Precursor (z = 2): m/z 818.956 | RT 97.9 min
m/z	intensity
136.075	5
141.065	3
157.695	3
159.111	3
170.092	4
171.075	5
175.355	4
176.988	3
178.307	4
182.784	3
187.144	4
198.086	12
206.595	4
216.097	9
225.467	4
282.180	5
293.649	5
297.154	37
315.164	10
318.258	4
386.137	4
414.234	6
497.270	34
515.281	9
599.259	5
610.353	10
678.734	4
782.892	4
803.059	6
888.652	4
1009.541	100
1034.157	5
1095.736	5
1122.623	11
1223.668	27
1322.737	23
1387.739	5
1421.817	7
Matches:
* (cam)-ASVVTLPVYLNFTR (confidence 35%)
Ion assignments: 1009.541 (y8), 297.154 (b3-18), 497.270 (b5-18), 1223.668 (y10), 1322.737 (y11), 198.086 (b2-18), 1122.623 (y9), 315.164 (b3), 610.353 (b6-18), 216.097 (b2), 515.281 (b5), 1421.817 (y12), 414.234 (b4), 136.075 (Y immonium)

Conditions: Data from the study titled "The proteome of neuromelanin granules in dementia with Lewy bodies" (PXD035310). Origin (species): Homo sapiens. Protease for the digest: trypsin. Fragmentation was carried out by HCD, with Orbitrap Fusion Lumos as the instrument.